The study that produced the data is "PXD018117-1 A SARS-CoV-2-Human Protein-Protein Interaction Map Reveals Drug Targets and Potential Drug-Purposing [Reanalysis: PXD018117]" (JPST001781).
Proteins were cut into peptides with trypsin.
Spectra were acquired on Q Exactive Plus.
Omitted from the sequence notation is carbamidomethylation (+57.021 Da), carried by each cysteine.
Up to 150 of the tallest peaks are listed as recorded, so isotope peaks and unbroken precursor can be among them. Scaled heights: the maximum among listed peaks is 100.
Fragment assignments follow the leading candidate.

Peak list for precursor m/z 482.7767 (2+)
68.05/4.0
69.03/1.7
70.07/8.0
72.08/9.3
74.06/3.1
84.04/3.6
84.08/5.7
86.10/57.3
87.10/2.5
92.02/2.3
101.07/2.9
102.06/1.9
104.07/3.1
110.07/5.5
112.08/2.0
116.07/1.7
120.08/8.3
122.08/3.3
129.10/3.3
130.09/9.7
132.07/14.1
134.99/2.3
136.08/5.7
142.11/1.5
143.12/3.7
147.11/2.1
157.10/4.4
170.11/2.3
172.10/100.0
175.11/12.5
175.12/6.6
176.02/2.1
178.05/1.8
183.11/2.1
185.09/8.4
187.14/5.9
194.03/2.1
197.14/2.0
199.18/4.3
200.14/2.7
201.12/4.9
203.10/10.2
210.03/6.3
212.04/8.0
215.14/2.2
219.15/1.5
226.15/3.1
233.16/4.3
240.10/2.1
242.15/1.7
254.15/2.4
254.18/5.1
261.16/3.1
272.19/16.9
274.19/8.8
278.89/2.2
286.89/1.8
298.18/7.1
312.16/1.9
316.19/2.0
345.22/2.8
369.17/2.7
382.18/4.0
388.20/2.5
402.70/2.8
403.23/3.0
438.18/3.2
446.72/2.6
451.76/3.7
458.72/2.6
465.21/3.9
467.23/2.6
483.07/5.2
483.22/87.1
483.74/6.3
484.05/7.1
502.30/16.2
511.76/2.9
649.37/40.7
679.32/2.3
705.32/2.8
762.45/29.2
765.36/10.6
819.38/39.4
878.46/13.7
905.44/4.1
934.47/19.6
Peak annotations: y1 +R (175.12) | y2 +V (274.19) | y3 +E (403.23) | y4 +V (502.30) | y5 +F (649.37) | y6 +I (762.45) | b2 +TT (203.10) | b3 +I (316.19) | b2-H2O (185.09) | b3-H2O (298.18) | a1 (74.06) | a2 (175.11) | imm(V) (72.08) | imm(E-H2O) (84.04) | imm(L/I) (86.10) | imm(E) (102.06) | imm(F) (120.08) | imm(L/I) isotope (87.10)
Leading candidate: TTIFVEVR
Match probability: 99%
Mods: none
Molecular formula: C44H73N11O13
Mass error: -0.1 ppm
Intensity explained: 31%
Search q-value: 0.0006
Residues the ladder does not order: none